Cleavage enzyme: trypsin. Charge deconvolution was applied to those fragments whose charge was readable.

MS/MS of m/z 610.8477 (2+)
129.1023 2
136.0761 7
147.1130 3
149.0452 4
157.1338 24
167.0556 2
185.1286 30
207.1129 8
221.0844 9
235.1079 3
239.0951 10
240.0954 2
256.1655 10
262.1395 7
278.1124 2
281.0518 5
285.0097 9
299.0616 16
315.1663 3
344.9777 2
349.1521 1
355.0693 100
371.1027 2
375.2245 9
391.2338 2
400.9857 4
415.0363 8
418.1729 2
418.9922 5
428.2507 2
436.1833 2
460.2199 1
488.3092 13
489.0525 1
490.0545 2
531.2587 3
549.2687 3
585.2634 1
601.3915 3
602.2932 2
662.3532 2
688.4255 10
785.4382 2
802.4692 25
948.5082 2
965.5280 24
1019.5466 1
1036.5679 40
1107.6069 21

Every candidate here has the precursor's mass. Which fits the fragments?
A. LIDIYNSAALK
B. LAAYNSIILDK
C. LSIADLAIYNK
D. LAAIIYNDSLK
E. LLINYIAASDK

Best fit: B
Matched ions (b and y): 2 for A, 12 for B, 2 for C, 6 for D and 3 for E.

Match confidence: almost certain, 99%
Ions assigned: [(129.10, "y1-H2O"), (136.08, "imm(Y)"), (147.11, "y1"), (157.13, "a2"), (185.13, "b2"), (207.11, "int(AY-CO)"), (235.11, "int(AY)"), (256.17, "b3"), (262.14, "y2"), (278.11, "int(YN)"), (315.17, "int(NSI)"), (349.15, "int(AYN)"), (375.22, "y3"), (428.25, "int(NSII)"), (436.18, "int(AYNS)"), (488.31, "y4"), (601.39, "y5"), (602.29, "b6-H2O"), (688.43, "y6"), (785.44, "y7-NH3"), (802.47, "y7"), (948.51, "y8-NH3"), (965.53, "y8"), (1019.55, "y9-NH3"), (1036.57, "y9"), (1107.61, "y10")]